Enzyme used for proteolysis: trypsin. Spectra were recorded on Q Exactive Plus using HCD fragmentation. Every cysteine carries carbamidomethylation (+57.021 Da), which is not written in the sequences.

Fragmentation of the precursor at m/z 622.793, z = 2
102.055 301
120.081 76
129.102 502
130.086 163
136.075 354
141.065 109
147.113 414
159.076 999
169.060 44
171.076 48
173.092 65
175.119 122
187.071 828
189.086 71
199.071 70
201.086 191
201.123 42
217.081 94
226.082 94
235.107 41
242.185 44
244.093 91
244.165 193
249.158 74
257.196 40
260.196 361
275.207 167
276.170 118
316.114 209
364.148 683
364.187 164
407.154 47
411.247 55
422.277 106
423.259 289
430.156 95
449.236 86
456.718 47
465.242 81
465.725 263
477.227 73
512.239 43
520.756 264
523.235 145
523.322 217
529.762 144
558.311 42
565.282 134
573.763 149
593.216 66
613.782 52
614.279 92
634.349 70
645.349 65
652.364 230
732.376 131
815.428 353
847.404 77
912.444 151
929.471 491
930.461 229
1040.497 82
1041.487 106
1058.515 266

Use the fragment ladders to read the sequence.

Since the precursor at m/z 622.793 has charge 2+, its neutral mass is 1243.571 Da.

y fragments, read from the C-terminus, starting with one water and one proton (19.018):
y1 147.113: +128.095 = K
y2 275.207: +128.094 = K
y3 422.277: +147.070 = F
y4 523.322: +101.045 = T
y5 652.364: +129.042 = E
y6 815.428: +163.064 = Y
y7 929.471: +114.043 = N
y8 1058.515: +129.044 = E
End of the y ladder to MH+: 186.06 = tentatively W, or A + D, or E + G, order unknown

Take a proton (1.007) as the start and read the b series from the N-terminus:
b(n) 187.071: +186.064 = tentatively W, or A + D, or E + G, order unknown
b(n) 316.114: +129.043 = E
b(n) 430.156: +114.042 = N
b(n) 593.216: +163.060 = Y

Result: <186.064>ENYETFKK, incomplete where a mass is shown.

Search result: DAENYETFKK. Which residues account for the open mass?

DA accounts for the 186.064 gap (calc. 186.064).
Its calculated mass is 1243.572 Da, and the precursor gives 1243.571.

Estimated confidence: near certain, 99%
Peak identities: y1 at 147.113 | y2 at 275.207 | y3 at 422.277 | y4 at 523.322 | y5 at 652.364 | y6 at 815.428 | y7 at 929.471 | y7^2 at 465.242 | y8 at 1058.515 | y8^2 at 529.762 | y9^2 at 565.282 | b2 at 187.071 | b3 at 316.114 | b4 at 430.156 | b5 at 593.216 | y1-H2O at 129.102 | y1-NH3 at 130.086 | y2-H2O at 257.196 | y5-H2O at 634.349 | y7-NH3 at 912.444 | y8-H2O at 1040.497 | y8-NH3 at 1041.487 | y8-H2O^2 at 520.756 | b2-H2O at 169.060 | a2 at 159.076 | precursor-H2O^2 at 613.782 | precursor-NH3^2 at 614.279 | internal-AE-CO at 173.092 | internal-AE at 201.086 | internal-EN-H2O at 226.082 | internal-EN at 244.093 | internal-FK at 276.170 | internal-ENY at 407.154 | imm E at 102.055 | imm F at 120.081 | imm Y at 136.075